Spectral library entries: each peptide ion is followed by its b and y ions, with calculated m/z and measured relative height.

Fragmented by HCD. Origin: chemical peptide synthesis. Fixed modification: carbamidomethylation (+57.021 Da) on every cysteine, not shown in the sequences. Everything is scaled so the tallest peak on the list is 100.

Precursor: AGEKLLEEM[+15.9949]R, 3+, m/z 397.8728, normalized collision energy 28
129.066|23 "b2"
175.119|13 "y1"
258.108|3 "b3"
322.154|28 "y2"
347.165|1 "y5^2+"
386.203|14 "b4"
451.197|51 "y3"
467.755|39 "y7^2+"
499.287|41 "b5"
532.276|13 "y8^2+"
560.787|100 "y9^2+"
580.240|73 "y4"
612.372|22 "b6"
693.324|63 "y5"
741.414|3 "b7"
806.408|42 "y6"
934.503|4 "y7"

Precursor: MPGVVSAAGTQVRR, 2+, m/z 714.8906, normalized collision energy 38
175.119|100 "y1"
229.101|28 "b2"
286.122|50 "b3"
385.190|33 "b4"
484.259|11 "b5"
522.799|12 "y10^2+"
600.844|18 "y12^2+"
649.370|89 "y13^2+"
716.416|13 "y6"
945.522|36 "y9"
1044.591|34 "y10"
1200.681|16 "y12"
1254.662|16 "b13"

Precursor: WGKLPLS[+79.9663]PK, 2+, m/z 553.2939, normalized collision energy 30
147.113|17 "y1"
244.108|11 "b2"
244.166|67 "y2"
372.203|27 "b3"
411.164|9 "y3"
431.744|21 "y7^2+"
460.254|16 "y8^2+"
485.287|53 "b4"
621.301|100 "y5"
734.385|57 "y6"
862.480|11 "y7"
919.501|41 "y8"

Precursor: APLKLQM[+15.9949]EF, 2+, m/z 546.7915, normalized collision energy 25
166.086|18 "y1"
169.097|19 "b2"
282.181|9 "b3"
295.129|7 "y2"
399.731|12 "b7^2+"
410.276|7 "b4"
442.164|16 "y3"
462.747|2 "y7^2+"
464.252|53 "b8^2+"
511.273|100 "y8^2+"
523.360|8 "b5"
570.223|5 "y4"
651.419|15 "b6"
683.307|6 "y5"
798.454|20 "b7"
811.402|17 "y6"
924.486|28 "y7"
927.497|16 "b8"
1021.539|5 "y8"

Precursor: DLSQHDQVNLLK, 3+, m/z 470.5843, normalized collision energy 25
147.113|4 "y1"
229.118|11 "b2"
260.197|3 "y2"
373.281|1 "y3"
483.772|17 "y8^2+"
487.324|4 "y4"
547.801|2 "y9^2+"
586.392|2 "y5"
591.317|100 "y10^2+"
647.859|2 "y11^2+"
714.451|1 "y6"
829.478|3 "y7"
966.537|3 "y8"

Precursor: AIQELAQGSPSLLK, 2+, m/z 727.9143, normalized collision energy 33
147.113|33 "y1"
185.128|32 "b2"
260.197|37 "y2"
313.187|53 "b3"
373.281|9 "y3"
442.230|77 "b4"
460.313|7 "y4"
555.314|24 "b5"
557.366|83 "y5"
626.351|13 "b6"
644.398|20 "y6"
701.419|76 "y7"
754.409|12 "b7"
829.478|28 "y8"
900.515|100 "y9"
1013.599|44 "y10"
1142.642|29 "y11"
1270.700|8 "y12"

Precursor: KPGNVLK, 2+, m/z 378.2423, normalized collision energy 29
147.113|26 "y1"
226.155|5 "b2"
260.197|15 "y2"
314.195|16 "y6^2+"
397.219|3 "b4"
496.288|17 "b5"
530.330|12 "y5"
609.372|12 "b6"
627.382|100 "y6"

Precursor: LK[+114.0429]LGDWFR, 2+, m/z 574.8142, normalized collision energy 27
175.119|6 "y1"
322.187|3 "y2"
356.229|26 "b2"
469.313|9 "b3"
508.267|11 "y3"
518.272|23 "y7^2+"
623.294|3 "y4"
641.362|3 "b5"
680.315|37 "y5"
793.399|100 "y6"
974.509|3 "b7"
1035.537|7 "y7"

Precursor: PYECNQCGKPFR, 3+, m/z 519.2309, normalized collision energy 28
175.119|6 "y1"
261.123|19 "b2"
382.697|2 "y6^2+"
390.166|6 "b3"
419.240|48 "y3"
446.727|2 "y7^2+"
503.748|8 "y8^2+"
547.335|2 "y4"
550.197|2 "b4"
583.763|27 "y9^2+"
604.357|19 "y5"
648.285|79 "y10^2+"
664.240|2 "b5"
729.816|100 "y11^2+"
764.387|12 "y6"
892.446|6 "y7"
1006.489|2 "y8"
1166.519|4 "y9"

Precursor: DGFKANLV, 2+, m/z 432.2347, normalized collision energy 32
118.086|79 "y1"
173.056|16 "b2"
231.170|13 "y2"
320.124|4 "b3"
448.219|11 "b4"
519.256|31 "b5"
544.345|8 "y5"
633.299|100 "b6"
691.414|5 "y6"
746.383|23 "b7"
748.435|5 "y7"

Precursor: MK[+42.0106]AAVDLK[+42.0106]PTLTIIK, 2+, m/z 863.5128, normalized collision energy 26
147.113|3 "y1"
260.197|7 "y2"
302.153|78 "b2"
373.190|70 "b3"
373.281|5 "y3"
444.228|55 "b4"
474.329|11 "y4"
543.296|27 "b5"
587.413|1 "y5"
658.323|11 "b6"
688.460|1 "y6"
771.407|12 "b7"
785.513|96 "y7"
797.993|5 "y14^2+"
941.512|19 "b8"
955.619|37 "y8"
1068.703|27 "y9"
1183.730|100 "y10"
1252.697|1 "b11"
1282.798|49 "y11"
1353.835|46 "y12"
1424.872|67 "y13"

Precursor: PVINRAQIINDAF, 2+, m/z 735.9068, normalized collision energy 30
166.086|36 "y1"
197.128|41 "b2"
237.123|16 "y2"
310.213|8 "b3"
352.150|4 "y3"
390.230|40 "b7^2+"
424.255|2 "b4"
446.772|70 "b8^2+"
466.193|6 "y4"
503.314|17 "b9^2+"
560.335|17 "b10^2+"
579.277|5 "y5"
580.357|13 "b5"
617.849|100 "b11^2+"
651.394|10 "b6"
653.367|9 "b12^2+"
692.361|2 "y6"
779.452|49 "b7"
892.536|64 "b8"
1005.620|56 "b9"
1119.663|15 "b10"
1161.601|8 "y10"
1234.690|17 "b11"
1274.685|18 "y11"
1305.727|7 "b12"
1373.754|3 "y12"

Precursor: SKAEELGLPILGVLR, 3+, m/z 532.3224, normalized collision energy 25
216.134|1 "b2"
279.192|4 "y5^2+"
288.203|2 "y2"
358.185|2 "b7^2+"
384.261|100 "y7^2+"
387.271|4 "y3"
414.727|4 "b8^2+"
440.803|2 "y8^2+"
444.293|45 "y4"
463.253|14 "b9^2+"
519.795|4 "b10^2+"
545.257|2 "b5"
557.377|37 "y5"
576.337|2 "b11^2+"
658.341|3 "b6"
670.461|8 "y6"
715.362|27 "b7"
767.514|38 "y7"
828.446|43 "b8"
1038.583|10 "b10"